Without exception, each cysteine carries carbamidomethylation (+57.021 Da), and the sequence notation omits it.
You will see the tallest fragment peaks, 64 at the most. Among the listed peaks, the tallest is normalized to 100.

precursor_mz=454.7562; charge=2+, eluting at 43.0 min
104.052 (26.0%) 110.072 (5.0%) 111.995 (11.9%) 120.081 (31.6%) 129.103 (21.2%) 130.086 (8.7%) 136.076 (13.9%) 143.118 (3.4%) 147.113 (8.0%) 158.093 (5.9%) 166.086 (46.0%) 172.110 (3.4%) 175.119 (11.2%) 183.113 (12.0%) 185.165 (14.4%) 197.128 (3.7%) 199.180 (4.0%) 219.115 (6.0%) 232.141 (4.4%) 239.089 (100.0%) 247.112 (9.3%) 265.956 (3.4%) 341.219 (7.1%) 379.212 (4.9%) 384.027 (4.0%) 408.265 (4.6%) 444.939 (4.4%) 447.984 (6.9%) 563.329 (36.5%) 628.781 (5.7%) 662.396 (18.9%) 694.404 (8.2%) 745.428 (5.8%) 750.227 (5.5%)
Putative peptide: VM[Oxidation]VAIFGR (prob. 99%)
Mods: oxidation on M2
Elemental formula: C41H69N11O10S
Calculated monoisotopic mass: 907.4950 Da
Error: +3.2 ppm
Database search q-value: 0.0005
Precursor neutral mass: 907.498 Da
Assigned peaks:
m/z 563.329: y5
m/z 120.081: imm F
m/z 104.052: imm M
m/z 662.396: y6
m/z 183.113: b2-CH4SO
m/z 175.119: y1
m/z 247.112: b2
m/z 219.115: a2
m/z 158.093: y1-NH3
m/z 379.212: y3
m/z 232.141: y2

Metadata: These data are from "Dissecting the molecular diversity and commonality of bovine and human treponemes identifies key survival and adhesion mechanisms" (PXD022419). Recorded for this sample: organism: Treponema pedis; material: cell pellet. Protein digestion was performed with trypsin. The spectra were recorded on Q Exactive.